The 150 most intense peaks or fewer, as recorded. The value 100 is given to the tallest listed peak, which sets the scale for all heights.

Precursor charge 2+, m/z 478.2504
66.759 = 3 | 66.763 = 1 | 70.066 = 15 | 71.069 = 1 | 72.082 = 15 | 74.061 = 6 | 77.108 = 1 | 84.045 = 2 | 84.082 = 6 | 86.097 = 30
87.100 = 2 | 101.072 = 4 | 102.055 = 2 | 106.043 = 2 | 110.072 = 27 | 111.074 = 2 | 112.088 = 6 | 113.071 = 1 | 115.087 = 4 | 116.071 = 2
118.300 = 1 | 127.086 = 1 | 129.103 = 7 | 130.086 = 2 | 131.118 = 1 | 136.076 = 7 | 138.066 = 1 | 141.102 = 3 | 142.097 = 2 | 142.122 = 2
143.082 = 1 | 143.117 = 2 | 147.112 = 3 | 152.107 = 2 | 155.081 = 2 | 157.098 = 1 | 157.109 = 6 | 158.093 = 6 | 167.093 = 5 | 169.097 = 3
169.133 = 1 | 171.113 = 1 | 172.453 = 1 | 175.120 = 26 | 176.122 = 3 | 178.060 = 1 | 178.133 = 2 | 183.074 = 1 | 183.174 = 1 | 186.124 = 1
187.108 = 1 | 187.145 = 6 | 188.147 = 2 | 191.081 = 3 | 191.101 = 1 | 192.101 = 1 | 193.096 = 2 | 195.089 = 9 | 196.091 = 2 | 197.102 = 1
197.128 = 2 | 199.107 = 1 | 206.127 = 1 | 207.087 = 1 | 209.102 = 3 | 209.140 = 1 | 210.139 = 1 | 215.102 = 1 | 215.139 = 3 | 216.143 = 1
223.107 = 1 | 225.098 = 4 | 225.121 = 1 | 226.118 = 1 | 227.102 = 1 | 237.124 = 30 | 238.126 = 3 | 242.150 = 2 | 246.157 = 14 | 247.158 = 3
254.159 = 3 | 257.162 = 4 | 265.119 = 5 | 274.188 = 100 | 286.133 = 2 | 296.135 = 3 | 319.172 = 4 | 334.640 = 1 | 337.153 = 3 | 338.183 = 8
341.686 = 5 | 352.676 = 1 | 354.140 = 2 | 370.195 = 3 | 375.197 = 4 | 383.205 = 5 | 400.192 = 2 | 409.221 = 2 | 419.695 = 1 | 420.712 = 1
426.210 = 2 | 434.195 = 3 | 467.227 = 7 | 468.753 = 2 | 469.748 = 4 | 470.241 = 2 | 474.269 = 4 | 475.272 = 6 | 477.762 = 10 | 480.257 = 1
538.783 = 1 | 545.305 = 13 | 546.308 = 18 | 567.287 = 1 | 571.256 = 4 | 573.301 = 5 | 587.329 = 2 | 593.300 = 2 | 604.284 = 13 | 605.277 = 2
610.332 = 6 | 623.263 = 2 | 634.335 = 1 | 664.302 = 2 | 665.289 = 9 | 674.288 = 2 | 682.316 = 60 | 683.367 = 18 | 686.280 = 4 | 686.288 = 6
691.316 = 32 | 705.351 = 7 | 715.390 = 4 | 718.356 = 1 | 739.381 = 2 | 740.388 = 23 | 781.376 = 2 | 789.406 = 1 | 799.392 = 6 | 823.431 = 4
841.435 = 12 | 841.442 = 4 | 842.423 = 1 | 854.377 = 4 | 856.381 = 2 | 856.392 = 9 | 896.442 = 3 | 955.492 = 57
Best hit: RPEPSDVR - 95%
Mods: none | Molecular formula: C39H66N14O14 | Theoretical neutral mass: 954.4883 Da | Precursor error: -2.1 ppm | Intensity explained: 39% | Bond coverage: 7 of 7 | Source protein: Betaine aldehyde dehydrogenase (gbsA2, A0ABY3Z0N0)
Peak labels: y1 = 175.12; y2 = 274.19; y5 = 573.30; y7 = 799.39; b2 = 254.16; b3 = 383.21; b4 = 480.26; b5 = 567.29; b6 = 682.32; b7 = 781.38; y1-H2O = 157.11; y1-NH3 = 158.09; y2-NH3 = 257.16; b6-H2O = 664.30; b6-NH3 = 665.29; parent = 955.49; Imm-P = 70.07; Imm-V = 72.08; Imm-E-H2O = 84.05; Imm-E = 102.06; Imm-R-NH3 = 112.09; Imm-P isotope = 71.07; y1 isotope = 176.12

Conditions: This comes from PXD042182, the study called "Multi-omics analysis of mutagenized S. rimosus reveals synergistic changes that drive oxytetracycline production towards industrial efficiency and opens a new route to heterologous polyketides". The sample material stems from Streptomyces rimosus subsp. rimosus. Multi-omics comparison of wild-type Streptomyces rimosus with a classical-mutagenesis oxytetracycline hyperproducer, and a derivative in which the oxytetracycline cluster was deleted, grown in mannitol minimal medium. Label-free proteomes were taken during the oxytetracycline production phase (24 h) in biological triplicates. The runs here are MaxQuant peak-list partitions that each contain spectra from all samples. Conditions of this sample: material: cells. Peptides were generated by digestion with trypsin. The instrument in this experiment was Q Exactive HF. These are deconvoluted peaks, so an ion of higher charge, the precursor included, can appear at its 1+ m/z.